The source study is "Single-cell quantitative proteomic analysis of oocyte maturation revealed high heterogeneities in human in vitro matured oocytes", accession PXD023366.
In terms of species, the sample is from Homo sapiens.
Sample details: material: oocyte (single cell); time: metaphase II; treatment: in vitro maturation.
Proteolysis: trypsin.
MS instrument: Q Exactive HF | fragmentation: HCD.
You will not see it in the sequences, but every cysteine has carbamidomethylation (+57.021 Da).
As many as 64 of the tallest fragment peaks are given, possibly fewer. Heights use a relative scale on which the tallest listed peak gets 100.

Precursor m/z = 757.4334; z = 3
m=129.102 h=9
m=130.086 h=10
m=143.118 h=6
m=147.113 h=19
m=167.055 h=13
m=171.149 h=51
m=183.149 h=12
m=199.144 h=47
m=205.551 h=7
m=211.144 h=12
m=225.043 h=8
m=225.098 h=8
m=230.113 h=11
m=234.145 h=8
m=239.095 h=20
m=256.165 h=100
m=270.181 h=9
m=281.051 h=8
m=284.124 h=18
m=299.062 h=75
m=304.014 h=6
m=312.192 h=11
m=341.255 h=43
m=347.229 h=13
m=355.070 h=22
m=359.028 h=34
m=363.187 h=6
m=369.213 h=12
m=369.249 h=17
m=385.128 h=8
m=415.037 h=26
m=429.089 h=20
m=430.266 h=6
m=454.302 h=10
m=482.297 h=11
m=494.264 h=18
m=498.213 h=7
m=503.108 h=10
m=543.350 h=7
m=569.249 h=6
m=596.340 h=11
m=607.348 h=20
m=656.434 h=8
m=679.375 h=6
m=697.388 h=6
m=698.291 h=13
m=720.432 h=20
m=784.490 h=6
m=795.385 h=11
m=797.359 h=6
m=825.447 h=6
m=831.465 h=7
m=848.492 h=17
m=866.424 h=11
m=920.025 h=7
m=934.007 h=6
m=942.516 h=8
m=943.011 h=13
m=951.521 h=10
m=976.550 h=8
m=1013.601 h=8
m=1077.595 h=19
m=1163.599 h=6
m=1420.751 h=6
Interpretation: VVGLPLTGLNTQTQQLLM(+15.99)TVK (almost certain, 99%)
PTMs: oxidation on M18 | Elemental formula: C100H176N26O31S | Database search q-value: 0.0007 | Source protein: NACHT, LRR and PYD domains-containing protein 11 (NLRP11, P59045) | Stretches of unproven order: P5-L9, N10-Q12, T19-V20
Fragment ions: 129.102 is y1-H2O | 130.086 is y1-NH3 | 147.113 is y1 | 171.149 is a2 | 183.149 is int. LP-CO | 199.144 is b2 | 211.144 is int. LP | 230.113 is int. TQ | 256.165 is b3 | 270.181 is int. VGL | 312.192 is int. PLT | 341.255 is a4 | 347.229 is y3 | 369.213 is int. PLTG | 369.249 is b4 | 430.266 is y4-CH4SO | 482.297 is int. PLTGL | 494.264 is y4 | 543.350 is y5-CH4SO | 596.340 is int. PLTGLN | 607.348 is y5 | 656.434 is y6-CH4SO | 720.432 is y6 | 784.490 is y7-CH4SO | 831.465 is y7-NH3 | 848.492 is y7 | 942.516 is y17-H2O++ | 943.011 is y17-NH3++ | 951.521 is y17++ | 976.550 is y8 | 1013.601 is y9-CH4SO | 1077.595 is y9 | 1420.751 is y12